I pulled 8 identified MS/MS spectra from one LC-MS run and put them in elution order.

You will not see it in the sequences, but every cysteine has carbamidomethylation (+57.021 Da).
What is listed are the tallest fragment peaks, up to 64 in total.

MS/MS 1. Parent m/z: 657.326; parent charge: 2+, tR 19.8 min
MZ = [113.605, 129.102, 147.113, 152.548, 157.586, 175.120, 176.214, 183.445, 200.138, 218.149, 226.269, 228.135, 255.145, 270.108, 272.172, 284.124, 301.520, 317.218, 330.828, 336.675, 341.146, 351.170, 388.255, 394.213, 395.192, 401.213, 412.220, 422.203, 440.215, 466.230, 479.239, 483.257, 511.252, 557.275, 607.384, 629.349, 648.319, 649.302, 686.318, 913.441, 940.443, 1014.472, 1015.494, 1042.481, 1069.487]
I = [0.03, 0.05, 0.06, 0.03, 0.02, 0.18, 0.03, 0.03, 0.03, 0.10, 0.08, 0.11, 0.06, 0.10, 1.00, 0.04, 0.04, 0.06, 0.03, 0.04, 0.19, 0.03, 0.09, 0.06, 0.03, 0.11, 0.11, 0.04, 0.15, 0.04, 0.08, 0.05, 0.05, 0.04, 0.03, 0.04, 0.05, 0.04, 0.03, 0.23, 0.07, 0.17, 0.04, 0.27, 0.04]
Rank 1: LNEGVERDEPR - 0.99
Fragment annotation:
y1 175.120
y2 272.172
y3 401.213
y5^2 336.675
y8^2 479.239
b2 228.135
b8 913.441
b9 1042.481
y2-NH3 255.145
y8-NH3 940.443
y9-NH3 1069.487
a2 200.138
parent-H2O^2 648.319

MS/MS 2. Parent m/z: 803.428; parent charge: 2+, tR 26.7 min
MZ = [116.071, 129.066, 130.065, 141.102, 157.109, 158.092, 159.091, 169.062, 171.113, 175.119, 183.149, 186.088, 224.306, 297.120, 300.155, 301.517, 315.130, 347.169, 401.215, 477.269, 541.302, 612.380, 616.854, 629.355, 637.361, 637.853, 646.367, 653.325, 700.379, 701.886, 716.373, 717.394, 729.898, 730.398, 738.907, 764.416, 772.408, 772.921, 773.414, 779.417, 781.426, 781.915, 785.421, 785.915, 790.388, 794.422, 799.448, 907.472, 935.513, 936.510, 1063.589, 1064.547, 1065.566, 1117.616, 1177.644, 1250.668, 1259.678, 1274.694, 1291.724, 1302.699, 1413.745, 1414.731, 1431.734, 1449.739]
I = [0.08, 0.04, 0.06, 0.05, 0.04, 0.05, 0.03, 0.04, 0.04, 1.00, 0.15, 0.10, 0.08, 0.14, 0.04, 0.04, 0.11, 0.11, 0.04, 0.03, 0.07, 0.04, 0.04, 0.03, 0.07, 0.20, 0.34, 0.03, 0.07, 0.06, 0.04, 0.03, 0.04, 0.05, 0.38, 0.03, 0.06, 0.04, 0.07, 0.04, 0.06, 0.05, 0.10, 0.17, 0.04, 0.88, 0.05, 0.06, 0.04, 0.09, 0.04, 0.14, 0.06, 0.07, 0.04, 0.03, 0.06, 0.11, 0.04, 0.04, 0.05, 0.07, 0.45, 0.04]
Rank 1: EGQPIGAHVTLRGDR - 0.99
Fragment annotation:
y1 175.119
y3 347.169
y6 717.394
y8^2 477.269
y10^2 541.302
y12 1291.724
y12^2 646.367
y14^2 738.907
b3 315.130
b7 653.325
b8 790.388
b12 1259.678
b14 1431.734
b14^2 716.373
y1-H2O 157.109
y1-NH3 158.092
y6-NH3 700.379
y7-NH3 799.448
y8-H2O 935.513
y8-NH3 936.510
y10-H2O 1063.589
y11-NH3 1177.644
y12-NH3 1274.694
y12-H2O^2 637.361
y12-NH3^2 637.853
y13-NH3^2 701.886
y14-H2O^2 729.898
y14-NH3^2 730.398
b2-H2O 169.062
b3-H2O 297.120
parent-H2O^2 794.422
internal-GA 129.066
internal-IG 171.113
internal-GQ 186.088

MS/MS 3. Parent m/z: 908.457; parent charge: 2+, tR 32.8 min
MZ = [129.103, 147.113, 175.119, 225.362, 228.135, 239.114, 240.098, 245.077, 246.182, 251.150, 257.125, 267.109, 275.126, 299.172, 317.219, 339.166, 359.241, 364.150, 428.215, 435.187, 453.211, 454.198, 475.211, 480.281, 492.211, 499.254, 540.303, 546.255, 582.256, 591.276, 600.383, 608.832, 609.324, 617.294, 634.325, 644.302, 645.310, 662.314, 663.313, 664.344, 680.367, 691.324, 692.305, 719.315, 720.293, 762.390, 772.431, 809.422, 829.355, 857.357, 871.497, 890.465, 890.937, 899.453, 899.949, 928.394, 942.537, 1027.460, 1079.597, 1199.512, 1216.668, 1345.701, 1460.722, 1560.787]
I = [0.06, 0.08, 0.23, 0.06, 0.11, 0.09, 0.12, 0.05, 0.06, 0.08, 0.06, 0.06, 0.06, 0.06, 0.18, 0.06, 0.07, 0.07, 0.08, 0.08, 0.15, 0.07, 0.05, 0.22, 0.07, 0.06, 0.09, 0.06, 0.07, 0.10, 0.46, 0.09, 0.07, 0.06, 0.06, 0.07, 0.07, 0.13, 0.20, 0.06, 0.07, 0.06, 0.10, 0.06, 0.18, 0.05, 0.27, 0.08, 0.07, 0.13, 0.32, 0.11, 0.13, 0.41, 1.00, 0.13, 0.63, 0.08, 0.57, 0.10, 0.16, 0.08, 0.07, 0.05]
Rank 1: QQVDEHHAVGDLQALR - 0.99
Fragment annotation:
y1 175.119
y3 359.241
y5 600.383
y7 772.431
y8 871.497
y9 942.537
y10 1079.597
y10^2 540.303
y11^2 608.832
y12 1345.701
y13 1460.722
b2 257.125
y12-H2O^2 664.344
b2-H2O 239.114
b2-NH3 240.098
b3-NH3 339.166
b4-H2O 453.211
b4-NH3 454.198
b5-H2O 582.256
b6-H2O 719.315
b6-NH3 720.293
b7-NH3 857.357
b8-NH3 928.394
b9-NH3 1027.460
b11-NH3 1199.512
parent-H2O^2 899.453
parent-NH3^2 899.949
internal-QV 228.135
internal-DE 245.077
internal-EH 267.109
internal-HH 275.126
internal-DLQA 428.215

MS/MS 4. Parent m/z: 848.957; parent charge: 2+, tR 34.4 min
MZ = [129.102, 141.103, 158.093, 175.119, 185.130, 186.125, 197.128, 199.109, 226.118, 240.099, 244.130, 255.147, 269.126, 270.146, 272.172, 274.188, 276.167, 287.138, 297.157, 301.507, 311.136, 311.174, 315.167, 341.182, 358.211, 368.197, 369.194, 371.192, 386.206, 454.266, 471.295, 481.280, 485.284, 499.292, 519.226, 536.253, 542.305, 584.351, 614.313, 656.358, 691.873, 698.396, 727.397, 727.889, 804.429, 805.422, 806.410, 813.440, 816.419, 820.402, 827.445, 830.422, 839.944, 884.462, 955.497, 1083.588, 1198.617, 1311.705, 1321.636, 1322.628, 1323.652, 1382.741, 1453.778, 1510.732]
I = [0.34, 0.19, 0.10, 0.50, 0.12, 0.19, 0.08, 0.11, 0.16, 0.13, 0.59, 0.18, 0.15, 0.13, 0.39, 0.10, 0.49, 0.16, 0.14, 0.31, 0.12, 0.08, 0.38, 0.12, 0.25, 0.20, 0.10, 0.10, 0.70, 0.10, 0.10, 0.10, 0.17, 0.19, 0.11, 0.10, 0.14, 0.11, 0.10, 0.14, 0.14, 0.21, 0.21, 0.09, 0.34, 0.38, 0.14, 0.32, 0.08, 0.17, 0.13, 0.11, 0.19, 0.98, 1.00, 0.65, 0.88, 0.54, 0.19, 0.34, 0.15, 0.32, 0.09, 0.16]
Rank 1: SGVAALDKAGENVVNPR - 0.99
Fragment annotation:
y1 175.119
y2 272.172
y4 485.284
y5 584.351
y6 698.396
y7 827.445
y8 884.462
y9 955.497
y10 1083.588
y10^2 542.305
y11 1198.617
y13 1382.741
y13^2 691.873
y14 1453.778
y14^2 727.397
y16^2 805.422
b3 244.130
b4 315.167
b5 386.206
b6 499.292
b7 614.313
b9 813.440
b14 1311.705
b14^2 656.358
y1-NH3 158.093
y2-NH3 255.147
y3-NH3 369.194
b3-H2O 226.118
b4-H2O 297.157
b5-H2O 368.197
b6-H2O 481.280
a5 358.211
a6 471.295
parent-H2O^2 839.944
internal-AL 185.130
internal-VNP 311.174
internal-AALD 371.192

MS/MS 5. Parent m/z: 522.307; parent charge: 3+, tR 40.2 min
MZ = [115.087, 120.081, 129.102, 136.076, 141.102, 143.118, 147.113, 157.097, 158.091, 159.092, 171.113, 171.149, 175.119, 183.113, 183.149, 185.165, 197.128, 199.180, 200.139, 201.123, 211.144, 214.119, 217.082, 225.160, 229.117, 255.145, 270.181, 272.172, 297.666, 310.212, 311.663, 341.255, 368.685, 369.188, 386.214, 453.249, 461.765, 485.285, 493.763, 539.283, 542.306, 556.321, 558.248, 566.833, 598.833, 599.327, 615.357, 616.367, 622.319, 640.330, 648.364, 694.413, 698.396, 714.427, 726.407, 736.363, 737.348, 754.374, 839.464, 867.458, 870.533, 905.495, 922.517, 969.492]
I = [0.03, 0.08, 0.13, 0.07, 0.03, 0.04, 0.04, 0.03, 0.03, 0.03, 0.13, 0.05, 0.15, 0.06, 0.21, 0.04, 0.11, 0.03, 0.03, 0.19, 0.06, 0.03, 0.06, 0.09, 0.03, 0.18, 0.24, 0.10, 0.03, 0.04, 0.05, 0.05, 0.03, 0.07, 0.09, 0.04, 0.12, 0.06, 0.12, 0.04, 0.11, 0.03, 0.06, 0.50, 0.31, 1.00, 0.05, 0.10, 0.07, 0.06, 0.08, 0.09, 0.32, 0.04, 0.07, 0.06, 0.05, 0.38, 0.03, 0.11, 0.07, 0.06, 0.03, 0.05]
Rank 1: LGVVPIPTNRPM(ox)VR - 0.90
Fragment annotation:
y1 175.119
y8^2 493.763
y10^2 598.833
y11^2 648.364
y13^2 726.407
b2 171.113
b3 270.181
y1-NH3 158.091
y8-CH4SO 922.517
y8-NH3 969.492
y8-CH4SO^2 461.765
y10-CH4SO^2 566.833
y11-CH4SO^2 616.367
y13-CH4SO^2 694.413
a2 143.118

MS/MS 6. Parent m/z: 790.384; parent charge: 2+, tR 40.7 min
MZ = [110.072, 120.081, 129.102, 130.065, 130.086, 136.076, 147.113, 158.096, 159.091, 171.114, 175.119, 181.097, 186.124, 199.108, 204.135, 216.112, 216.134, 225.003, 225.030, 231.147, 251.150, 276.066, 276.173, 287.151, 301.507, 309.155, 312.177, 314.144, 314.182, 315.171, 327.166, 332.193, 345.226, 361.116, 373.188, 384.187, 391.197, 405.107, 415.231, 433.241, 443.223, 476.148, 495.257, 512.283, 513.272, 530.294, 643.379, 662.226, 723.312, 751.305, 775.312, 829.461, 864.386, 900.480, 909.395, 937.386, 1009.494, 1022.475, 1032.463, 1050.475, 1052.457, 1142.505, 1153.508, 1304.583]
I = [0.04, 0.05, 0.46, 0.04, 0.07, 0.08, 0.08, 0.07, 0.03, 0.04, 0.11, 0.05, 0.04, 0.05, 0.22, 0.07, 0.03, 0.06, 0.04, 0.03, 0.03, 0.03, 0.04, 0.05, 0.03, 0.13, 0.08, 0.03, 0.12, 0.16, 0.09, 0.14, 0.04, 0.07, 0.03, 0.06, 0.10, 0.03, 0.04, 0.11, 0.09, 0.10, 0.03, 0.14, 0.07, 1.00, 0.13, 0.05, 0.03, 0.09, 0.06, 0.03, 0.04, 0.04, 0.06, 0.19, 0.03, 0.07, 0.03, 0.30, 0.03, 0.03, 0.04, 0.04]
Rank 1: KFDCEAWIPTQGK - 0.99
Fragment annotation:
y1 147.113
y2 204.135
y3 332.193
y4 433.241
y5 530.294
y6 643.379
y7 829.461
y7^2 415.231
y8 900.480
y11 1304.583
b2 276.173
b3 391.197
b6 751.305
b7 937.386
b8 1050.475
y1-H2O 129.102
y1-NH3 130.086
y2-H2O 186.124
y3-H2O 314.182
y3-NH3 315.171
y5-H2O 512.283
y5-NH3 513.272
b3-H2O 373.188
b8-H2O 1032.463
a6 723.312
a7 909.395
a8 1022.475
internal-PT-CO 171.114
internal-PT-H2O 181.097
internal-PT 199.108
internal-DC 276.066
internal-PTQ-H2O 309.155
internal-PTQ 327.166
internal-CEA 361.116
internal-PTQG 384.187
internal-DCE 405.107
internal-DCEA 476.148
imm(F) 120.081
imm(W) 159.091

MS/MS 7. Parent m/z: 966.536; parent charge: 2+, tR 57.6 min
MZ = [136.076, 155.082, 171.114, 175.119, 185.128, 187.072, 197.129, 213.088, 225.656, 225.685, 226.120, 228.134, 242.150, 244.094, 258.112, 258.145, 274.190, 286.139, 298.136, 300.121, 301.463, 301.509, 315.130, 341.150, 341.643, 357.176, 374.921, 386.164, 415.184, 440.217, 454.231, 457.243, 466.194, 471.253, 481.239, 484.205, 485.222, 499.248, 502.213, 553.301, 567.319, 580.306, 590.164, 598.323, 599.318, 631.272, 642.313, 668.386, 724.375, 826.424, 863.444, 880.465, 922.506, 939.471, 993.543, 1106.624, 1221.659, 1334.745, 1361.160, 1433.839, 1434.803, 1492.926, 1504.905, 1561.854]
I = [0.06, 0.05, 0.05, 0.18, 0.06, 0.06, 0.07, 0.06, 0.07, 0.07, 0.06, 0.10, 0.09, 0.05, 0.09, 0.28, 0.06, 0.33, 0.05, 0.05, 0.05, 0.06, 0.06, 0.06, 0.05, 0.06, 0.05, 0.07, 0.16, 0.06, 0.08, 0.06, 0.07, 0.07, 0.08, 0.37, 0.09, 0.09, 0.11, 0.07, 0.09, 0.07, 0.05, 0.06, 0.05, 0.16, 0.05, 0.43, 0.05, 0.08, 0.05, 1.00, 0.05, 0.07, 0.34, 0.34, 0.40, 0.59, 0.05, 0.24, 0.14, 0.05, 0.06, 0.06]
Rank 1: LAGEGAVLDLLPDTGHVVR - 0.99
Fragment annotation:
y1 175.119
y2 274.190
y6 668.386
y8 880.465
y9 993.543
y10 1106.624
y11 1221.659
y12 1334.745
y13 1433.839
y15 1561.854
b2 185.128
b3 242.150
b6 499.248
b7 598.323
b9 826.424
y8-NH3 863.444
b6-H2O 481.239
b7-H2O 580.306
internal-AV 171.114
internal-GE 187.072
internal-PD 213.088
internal-GAV 228.134
internal-GEG 244.094
internal-AGEG 315.130
internal-EGAV 357.176

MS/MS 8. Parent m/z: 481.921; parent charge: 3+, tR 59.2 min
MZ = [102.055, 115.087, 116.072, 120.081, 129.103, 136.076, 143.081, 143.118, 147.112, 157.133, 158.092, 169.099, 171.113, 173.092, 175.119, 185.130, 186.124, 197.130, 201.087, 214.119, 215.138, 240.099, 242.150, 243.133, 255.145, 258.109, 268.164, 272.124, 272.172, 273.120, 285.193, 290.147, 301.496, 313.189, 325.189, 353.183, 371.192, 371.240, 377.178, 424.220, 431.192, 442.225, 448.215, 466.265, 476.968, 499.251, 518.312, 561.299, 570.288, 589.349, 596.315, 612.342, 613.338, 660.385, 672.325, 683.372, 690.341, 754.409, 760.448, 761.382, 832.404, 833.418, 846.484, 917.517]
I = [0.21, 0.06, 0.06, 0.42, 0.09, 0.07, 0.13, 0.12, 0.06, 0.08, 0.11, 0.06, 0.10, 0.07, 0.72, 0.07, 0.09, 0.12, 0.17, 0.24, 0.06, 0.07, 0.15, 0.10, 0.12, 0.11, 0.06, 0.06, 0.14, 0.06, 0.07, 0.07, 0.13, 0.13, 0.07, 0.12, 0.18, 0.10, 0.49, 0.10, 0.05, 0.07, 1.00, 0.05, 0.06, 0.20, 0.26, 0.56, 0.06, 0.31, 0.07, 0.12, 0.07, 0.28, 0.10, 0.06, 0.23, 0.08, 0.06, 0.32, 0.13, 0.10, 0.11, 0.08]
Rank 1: AGLEQIAAELASDR - 0.99
Fragment annotation:
y1 175.119
y2 290.147
y3 377.178
y4 448.215
y5 561.299
y6 690.341
y7 761.382
b3 242.150
b4 371.192
b5 499.251
b7 683.372
b8 754.409
y1-NH3 158.092
y2-NH3 273.120
y4-NH3 431.192
y6-H2O 672.325
b4-H2O 353.183
internal-AA-CO 115.087
internal-AA 143.081
internal-GL-CO 143.118
internal-IA-CO 157.133
internal-GL 171.113
internal-AE-CO 173.092
internal-IA 185.130
internal-AE 201.087
internal-LE-CO 215.138
internal-EQ-H2O 240.099
internal-LE 243.133
internal-EQ 258.109
internal-AAE 272.124
imm(E) 102.055
Probably mixed in: GGVVNVASVAAFVPR (3+), giving b3 214.119, y2 272.172, b4 313.189, y3 371.240, y4 518.312, y5 589.349, y6 660.385, y8 846.484, y9 917.517

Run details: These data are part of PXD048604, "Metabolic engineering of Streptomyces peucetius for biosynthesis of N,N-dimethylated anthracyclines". The biological source of the sample is Streptomyces peucetius subsp. caesius. enzyme=trypsin. The fragmentation method was HCD, and the measurements were made on Q Exactive HF.